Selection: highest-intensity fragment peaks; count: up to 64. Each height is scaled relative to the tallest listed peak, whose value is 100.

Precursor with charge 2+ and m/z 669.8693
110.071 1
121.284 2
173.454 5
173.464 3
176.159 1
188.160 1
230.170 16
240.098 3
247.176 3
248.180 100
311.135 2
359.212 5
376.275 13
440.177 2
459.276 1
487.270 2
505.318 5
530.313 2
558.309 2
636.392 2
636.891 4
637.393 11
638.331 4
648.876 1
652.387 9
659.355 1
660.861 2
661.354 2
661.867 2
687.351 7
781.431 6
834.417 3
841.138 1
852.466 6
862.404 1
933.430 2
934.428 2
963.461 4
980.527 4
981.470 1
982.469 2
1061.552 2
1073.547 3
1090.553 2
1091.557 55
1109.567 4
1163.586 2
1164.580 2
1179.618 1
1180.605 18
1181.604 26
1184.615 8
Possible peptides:
1. (+229.16)-AGEEAFEK(+229.16) | 70%
2. (+229.16)-AGEAEFEK(+229.16) | 20%
Two adjacent residues could be the other way round.
Ion assignments for the leading candidate: y1 (376.275), y2 (505.318), y3 (652.387), y5 (852.466), b3 (487.270), b5 (687.351), b6 (834.417), b7 (963.461), a3 (459.276), a5 (659.355), p-H2O^2 (660.861), p-NH3^2 (661.354), tag ion (230.170)

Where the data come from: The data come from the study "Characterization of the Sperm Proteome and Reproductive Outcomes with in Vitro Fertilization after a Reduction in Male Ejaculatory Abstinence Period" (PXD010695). The material is from Homo sapiens. Conditions of this sample: material: sperm from semen; clinical group: normal. The peptides result from digestion with trypsin. Instrument and fragmentation method: Orbitrap Fusion, HCD.